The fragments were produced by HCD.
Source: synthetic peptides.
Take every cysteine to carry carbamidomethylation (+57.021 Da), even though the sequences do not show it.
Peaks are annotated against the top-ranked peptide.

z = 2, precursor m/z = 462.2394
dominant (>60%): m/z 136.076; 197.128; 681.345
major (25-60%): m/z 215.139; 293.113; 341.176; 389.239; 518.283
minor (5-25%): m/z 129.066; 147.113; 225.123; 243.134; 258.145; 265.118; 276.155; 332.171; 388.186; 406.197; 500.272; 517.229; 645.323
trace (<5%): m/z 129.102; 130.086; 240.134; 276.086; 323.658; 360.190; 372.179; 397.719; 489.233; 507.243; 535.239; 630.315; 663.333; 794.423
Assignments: 147.113 is y1 | 276.155 is y2 | 389.239 is y3 | 518.283 is y4 | 681.345 is y5 | 341.176 is y5(2+) | 794.423 is y6 | 397.719 is y6(2+) | 243.134 is b2 | 406.197 is b3 | 535.239 is b4 | 129.102 is y1-18 | 130.086 is y1-17 | 258.145 is y2-18 | 500.272 is y4-18 | 663.333 is y5-18 | 332.171 is y5-18(2+) | 225.123 is b2-18 | 388.186 is b3-18 | 517.229 is b4-18 | 630.315 is b5-18 | 215.139 is a2 | 507.243 is a4 | 265.118 is YE-28 internal | 293.113 is YE internal | 372.179 is ELE internal | 136.076 is immonium Y
Call: EIYELEK
ID confidence: firm, 99%
Formula: C42H66N8O15
Explained intensity: 86%
Neutral mass: 922.464 Da